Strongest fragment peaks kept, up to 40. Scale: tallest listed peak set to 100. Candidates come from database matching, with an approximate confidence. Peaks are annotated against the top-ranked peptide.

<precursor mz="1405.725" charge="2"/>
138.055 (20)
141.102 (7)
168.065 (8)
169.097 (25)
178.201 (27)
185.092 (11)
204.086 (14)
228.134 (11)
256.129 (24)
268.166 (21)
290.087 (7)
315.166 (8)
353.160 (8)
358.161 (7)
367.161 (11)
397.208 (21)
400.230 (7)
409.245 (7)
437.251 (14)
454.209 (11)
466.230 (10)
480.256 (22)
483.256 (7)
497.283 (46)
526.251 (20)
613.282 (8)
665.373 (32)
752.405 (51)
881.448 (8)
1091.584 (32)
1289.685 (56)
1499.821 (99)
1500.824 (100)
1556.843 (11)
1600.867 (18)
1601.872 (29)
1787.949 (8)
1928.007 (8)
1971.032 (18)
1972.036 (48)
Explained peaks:
* 141.102 = int PA-CO
* 169.097 = int PA
* 185.092 = int SP
* 228.134 = b2
* 256.129 = int SPA
* 268.166 = int PAV
* 315.166 = b3
* 358.161 = int VEE
* 397.208 = int PAVE
* 400.230 = y4
* 409.245 = int TPLP
* 466.230 = b5-NH3
* 480.256 = y5-NH3
* 483.256 = b5
* 497.283 = y5
* 526.251 = int PAVEE
* 665.373 = y7
* 752.405 = y8
* 881.448 = y9
* 1091.584 = y11
* 1289.685 = y13
* 1499.821 = y15
* 1500.824 = y15 13C
* 1600.867 = y16
* 1601.872 = y16 13C
* 1971.032 = y19
Best hit: VQSPAVEEPSWTPLPTPLESPAPPAGR
Conf.: high
Modifications: none
Elemental formula: C127H196N32O40
Monoisotopic mass: 2809.4287 Da
Share of listed intensity explained: 77%
Bonds covered: 13 of 26
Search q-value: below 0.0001
Protein match: N-acetylglutamate synthase, mitochondrial (Nags, Q8R4H7)
Residues: 66-92
Measured neutral mass: 2809.435 Da

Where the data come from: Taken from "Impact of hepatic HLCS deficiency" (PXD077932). The biological source of the sample is Mus musculus. Conditions of this sample: run type: fraction series; material: liver; genotype: Hlcs floxed; time: 24 h fasted; tmt mix: eGFP-injected control and iCre-injected Hlcs liver knockout; fraction: 21. The proteins had been digested by trypsin. How were the spectra acquired? On Orbitrap Fusion Lumos, using HCD.